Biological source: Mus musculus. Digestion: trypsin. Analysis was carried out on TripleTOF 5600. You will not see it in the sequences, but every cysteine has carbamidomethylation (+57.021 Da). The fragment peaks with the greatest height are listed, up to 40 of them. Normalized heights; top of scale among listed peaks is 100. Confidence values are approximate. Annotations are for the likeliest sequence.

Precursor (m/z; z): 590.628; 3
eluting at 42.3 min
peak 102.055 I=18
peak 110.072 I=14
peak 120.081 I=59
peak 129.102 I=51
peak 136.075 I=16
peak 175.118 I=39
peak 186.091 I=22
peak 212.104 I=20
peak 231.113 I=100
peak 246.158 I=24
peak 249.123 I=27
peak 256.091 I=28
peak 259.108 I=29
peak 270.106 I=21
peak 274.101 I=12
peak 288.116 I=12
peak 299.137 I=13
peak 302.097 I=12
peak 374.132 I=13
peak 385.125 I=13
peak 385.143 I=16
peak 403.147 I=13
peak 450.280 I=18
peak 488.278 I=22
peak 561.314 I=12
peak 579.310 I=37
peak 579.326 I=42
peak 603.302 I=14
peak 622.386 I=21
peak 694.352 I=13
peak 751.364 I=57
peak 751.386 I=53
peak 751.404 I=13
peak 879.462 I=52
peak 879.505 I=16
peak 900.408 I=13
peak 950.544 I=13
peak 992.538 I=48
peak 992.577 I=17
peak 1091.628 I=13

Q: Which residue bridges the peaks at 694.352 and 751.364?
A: The residue matching the gap of 57.012 is glycine (G), residue mass 57.021.

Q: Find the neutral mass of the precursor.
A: The expression (m/z − 1.00728) × 3 evaluates to 1768.862 Da.

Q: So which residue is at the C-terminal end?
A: It is arginine (R).

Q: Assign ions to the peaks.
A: 175.118 y1 +R, 450.280 y3 +FK, 579.326 y4 +E, 694.352 y5 +D, 751.364 y6 +G, 879.462 y7 +K, 992.538 y8 +L, 1091.628 y9 +V, 561.314 y4-18, 259.108 b2-18, 374.132 b3-18, 102.055 a1, 249.123 a2, 256.091 int. DGT-18, 270.106 int. GTE-18, 274.101 int. DGT, 288.116 int. GTE, 302.097 int. GDE, 403.147 int. DGTE, 120.081 imm(F)

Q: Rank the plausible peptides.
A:
  EFDGTEVLKGDEFKR [0.99]

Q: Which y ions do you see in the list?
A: y1, y3, y4, y5, y6, y7, y8 and y9.

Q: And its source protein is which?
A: Intraflagellar transport protein 81 homolog (Ift81, O35594), residues 385 to 399.

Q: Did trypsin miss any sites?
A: 2 in total, after K9 and K14.

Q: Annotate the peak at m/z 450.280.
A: The ion y3 accounts for m/z 450.280: the last 3 residues (FKR), charge 1+.